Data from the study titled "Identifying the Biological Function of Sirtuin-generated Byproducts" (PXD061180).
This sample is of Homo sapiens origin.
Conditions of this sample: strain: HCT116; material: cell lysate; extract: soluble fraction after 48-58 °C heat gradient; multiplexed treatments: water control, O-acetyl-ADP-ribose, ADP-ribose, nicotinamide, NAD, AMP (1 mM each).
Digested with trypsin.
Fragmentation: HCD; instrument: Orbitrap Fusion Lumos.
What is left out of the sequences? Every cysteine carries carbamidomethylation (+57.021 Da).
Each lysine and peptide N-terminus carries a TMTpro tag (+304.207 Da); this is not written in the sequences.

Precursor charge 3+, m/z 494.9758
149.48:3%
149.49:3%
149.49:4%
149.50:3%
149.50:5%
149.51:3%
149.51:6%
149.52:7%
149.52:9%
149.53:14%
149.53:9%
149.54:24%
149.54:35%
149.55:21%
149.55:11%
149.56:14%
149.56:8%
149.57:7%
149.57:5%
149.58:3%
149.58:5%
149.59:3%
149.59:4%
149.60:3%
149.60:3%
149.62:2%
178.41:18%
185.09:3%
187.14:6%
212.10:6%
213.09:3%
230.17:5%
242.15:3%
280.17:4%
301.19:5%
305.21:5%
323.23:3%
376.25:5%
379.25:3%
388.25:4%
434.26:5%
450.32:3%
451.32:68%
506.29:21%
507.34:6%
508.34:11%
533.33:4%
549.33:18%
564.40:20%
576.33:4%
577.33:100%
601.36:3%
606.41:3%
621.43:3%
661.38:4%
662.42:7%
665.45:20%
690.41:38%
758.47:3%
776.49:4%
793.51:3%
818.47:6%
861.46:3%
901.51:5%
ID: NSALQTLK (confidence 0.45) / GSGAIQTIK (confidence 0.40)
Different peptides fit this precursor.
Fragment assignments (best match):
577.33	b3
451.32	y1
690.41	b4
506.29	b2
564.40	y2
665.45	y3
549.33	a3
662.42	a4
818.47	b5
901.51	b6-H2O
305.21	intact tag
776.49	y4-NH3
388.25	y4-H2O(2+)
242.15	internal LQ
793.51	y4